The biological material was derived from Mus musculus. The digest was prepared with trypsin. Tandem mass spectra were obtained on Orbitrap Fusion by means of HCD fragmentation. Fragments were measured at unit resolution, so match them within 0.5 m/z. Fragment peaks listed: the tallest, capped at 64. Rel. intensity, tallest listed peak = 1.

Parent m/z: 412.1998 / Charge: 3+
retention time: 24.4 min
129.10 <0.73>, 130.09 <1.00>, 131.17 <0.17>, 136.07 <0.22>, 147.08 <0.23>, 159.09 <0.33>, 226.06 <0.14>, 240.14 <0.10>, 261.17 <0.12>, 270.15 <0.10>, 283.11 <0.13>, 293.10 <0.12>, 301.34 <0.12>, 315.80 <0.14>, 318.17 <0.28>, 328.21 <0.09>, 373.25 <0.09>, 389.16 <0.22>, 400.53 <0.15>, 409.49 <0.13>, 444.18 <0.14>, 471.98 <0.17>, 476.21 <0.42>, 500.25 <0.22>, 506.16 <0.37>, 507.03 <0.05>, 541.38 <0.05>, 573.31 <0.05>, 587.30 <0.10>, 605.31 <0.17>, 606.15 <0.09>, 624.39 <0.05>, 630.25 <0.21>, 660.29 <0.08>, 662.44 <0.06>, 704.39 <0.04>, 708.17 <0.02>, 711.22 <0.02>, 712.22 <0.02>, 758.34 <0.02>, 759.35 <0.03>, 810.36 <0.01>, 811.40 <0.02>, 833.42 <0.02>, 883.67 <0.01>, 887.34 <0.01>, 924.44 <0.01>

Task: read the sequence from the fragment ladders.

Neutral mass 1233.578 Da (precursor m/z 412.1998, 3+).

y series, C-terminal residue first, counted from water plus a proton (19.018):
y1 147.08: +128.06 = K/Q
y2 261.17: +114.09 = N
y3 318.17: +57.00 = G
y4 389.16: +70.99 = A
y5 476.21: +87.05 = S
y6 605.31: +129.10 = E
Mass difference, last y ion to MH+: 629.27 = an unassigned stretch

Reading the b ions from the N-terminus, with a proton (1.007) as the start:
b ion 444.18: +443.17 = an unassigned stretch
b ion 630.25: +186.07 = W
b ion 759.35: +129.10 = E

From these steps alone: (443.17 Da)WESAGN(K/Q).

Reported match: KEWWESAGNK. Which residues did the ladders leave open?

- KEW: calculated 443.217, observed 443.17
Its calculated mass is 1233.578 Da, and the precursor gives 1233.578.

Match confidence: 99%
Fragment assignments:
* 129.10 = y1-H2O+
* 147.08 = y1+
* 159.09 = immonium W
* 240.14 = b2-H2O+
* 261.17 = y2+
* 315.80 = b4++
* 318.17 = y3+
* 389.16 = y4+
* 444.18 = b3+
* 476.21 = y5+
* 605.31 = y6+
* 630.25 = b4+
* 759.35 = b5+